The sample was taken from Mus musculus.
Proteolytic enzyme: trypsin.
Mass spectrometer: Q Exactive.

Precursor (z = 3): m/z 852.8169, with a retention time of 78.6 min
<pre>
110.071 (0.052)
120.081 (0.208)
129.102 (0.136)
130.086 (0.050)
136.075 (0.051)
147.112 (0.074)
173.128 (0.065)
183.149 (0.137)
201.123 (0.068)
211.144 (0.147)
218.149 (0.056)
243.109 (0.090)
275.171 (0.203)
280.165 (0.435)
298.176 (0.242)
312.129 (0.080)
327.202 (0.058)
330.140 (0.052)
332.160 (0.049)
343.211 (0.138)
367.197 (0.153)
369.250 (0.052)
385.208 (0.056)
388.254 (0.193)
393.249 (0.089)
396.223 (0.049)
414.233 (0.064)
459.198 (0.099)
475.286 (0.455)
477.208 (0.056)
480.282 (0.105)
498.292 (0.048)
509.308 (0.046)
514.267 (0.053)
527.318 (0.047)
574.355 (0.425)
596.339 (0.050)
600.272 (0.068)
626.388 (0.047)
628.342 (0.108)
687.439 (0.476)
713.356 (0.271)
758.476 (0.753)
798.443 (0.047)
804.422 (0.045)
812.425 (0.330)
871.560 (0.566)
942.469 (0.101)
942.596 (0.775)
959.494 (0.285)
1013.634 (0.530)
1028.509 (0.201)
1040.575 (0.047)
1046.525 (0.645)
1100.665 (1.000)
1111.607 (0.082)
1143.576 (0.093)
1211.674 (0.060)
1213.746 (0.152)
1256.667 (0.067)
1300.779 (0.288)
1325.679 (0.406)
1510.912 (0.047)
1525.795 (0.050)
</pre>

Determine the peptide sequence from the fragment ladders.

Charge 3+ and m/z 852.8169 put the neutral mass of the precursor at 2555.429 Da.

y ions read from the C-terminal end; the starting point is water plus a proton (19.018):
y1 147.112: +128.094 = K
y2 218.149: +71.037 = A
y3 275.171: +57.022 = G
y4 388.254: +113.083 = L/I
y5 475.286: +87.032 = S
y6 574.355: +99.069 = V
y7 687.439: +113.084 = L/I
y8 758.476: +71.037 = A
y9 871.560: +113.084 = L/I
y10 942.596: +71.036 = A
y11 1013.634: +71.038 = A
y12 1100.665: +87.031 = S
y13 1213.746: +113.081 = L/I
y14 1300.779: +87.033 = S
y16 1510.912: +210.133 = a gap, perhaps L/I + P
Last y ion to MH+: 1045.52 = a gap, left open

The b series goes from the N-terminus, and its starting value is a proton (1.007):
b2 243.109: +242.102 = a gap, perhaps N + Q
b(n) 600.272: +357.163 = a gap, left open
b(n) 713.356: +113.084 = L/I
b(n) 812.425: +99.069 = V
b(n) 959.494: +147.069 = F
b(n) 1046.525: +87.031 = S
b(n) 1143.576: +97.051 = P
b(n) 1256.667: +113.091 = L/I

What the steps support is [gap 242.102][gap 357.163]LVFSPLSLSAALALVSLGAK; they leave the rest open. Any L could be I.

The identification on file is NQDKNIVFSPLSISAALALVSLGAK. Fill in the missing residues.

NQ accounts for the 242.102 gap (calc. 242.102).
DKN accounts for the 357.163 gap (calc. 357.165).
Peptide mass: 2555.432 Da (calculated).

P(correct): 99%
Assignments: {"120.08": "immonium F", "129.10": "y1-18", "130.09": "y1-17", "147.11": "y1", "183.15": "internal-PL-28", "201.12": "y2-17", "211.14": "internal-PL", "218.15": "y2", "243.11": "b2", "275.17": "y3", "280.17": "internal-SPL-18", "298.18": "internal-SPL", "327.20": "internal-NIV", "330.14": "a3", "332.16": "internal-FSP", "369.25": "internal-ALAL", "385.21": "internal-SPLS", "388.25": "y4", "475.29": "y5", "498.29": "internal-PLSIS", "574.36": "y6", "600.27": "b5", "687.44": "y7", "713.36": "b6", "758.48": "y8", "812.43": "b7", "871.56": "y9", "942.47": "b8-17", "942.60": "y10", "959.49": "b8", "1013.63": "y11", "1028.51": "b9-18", "1046.53": "b9", "1100.67": "y12", "1143.58": "b10", "1213.75": "y13", "1256.67": "b11", "1300.78": "y14", "1325.68": "b12-18", "1510.91": "y16", "1525.80": "b14-18"}